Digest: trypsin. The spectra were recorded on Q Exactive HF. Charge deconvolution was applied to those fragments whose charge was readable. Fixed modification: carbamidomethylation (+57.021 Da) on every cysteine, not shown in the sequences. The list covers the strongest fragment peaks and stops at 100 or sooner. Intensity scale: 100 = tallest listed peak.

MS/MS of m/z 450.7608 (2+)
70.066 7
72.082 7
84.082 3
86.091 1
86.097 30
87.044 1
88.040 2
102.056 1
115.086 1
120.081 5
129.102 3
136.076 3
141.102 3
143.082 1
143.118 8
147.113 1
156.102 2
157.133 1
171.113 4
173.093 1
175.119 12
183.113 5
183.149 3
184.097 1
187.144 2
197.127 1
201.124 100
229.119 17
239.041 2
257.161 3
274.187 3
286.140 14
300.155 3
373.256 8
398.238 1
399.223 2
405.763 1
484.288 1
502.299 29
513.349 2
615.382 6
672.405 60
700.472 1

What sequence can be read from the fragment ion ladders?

The neutral mass calculated from the precursor m/z 450.7608 and charge 2+ is 899.507 Da.

y series, C-terminal end first, starting from the mass of water plus a proton (19.018):
y1 175.119: +156.101 = R
y2 274.187: +99.068 = V
y3 373.256: +99.069 = V
y4 502.299: +129.043 = E
y5 615.382: +113.083 = L/I
y6 672.405: +57.023 = G
Remainder from the last y ion to MH+: 228.11 = a gap, perhaps D + L/I, or E + V, or M + P

In the b series, reading runs from the N-terminus and begins at a proton (1.007):
b2 229.119: +228.112 = a gap, perhaps D + L/I, or E + V, or M + P
b3 286.140: +57.021 = G
b4 399.223: +113.083 = L/I

So far the sequence reads [228.112]GLEVVR, with masses in place of the unread parts. L = Leu or Ile.

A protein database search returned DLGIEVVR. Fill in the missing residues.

- DL: calculated 228.111, observed 228.112
Its calculated mass is 899.508 Da, and the precursor gives 899.507.

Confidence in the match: high
Assignments: y1 (175.119), y2 (274.187), y3 (373.256), y4 (502.299), y5 (615.382), y6 (672.405), b2 (229.119), b3 (286.140), b4 (399.223), y2-NH3 (257.161), y4-H2O (484.288), a1 (88.040), a2 (201.124), LG-CO internal (143.118), LG internal (171.113), GIE internal (300.155), imm(V) (72.082), imm(L/I) (86.097), imm(E) (102.056)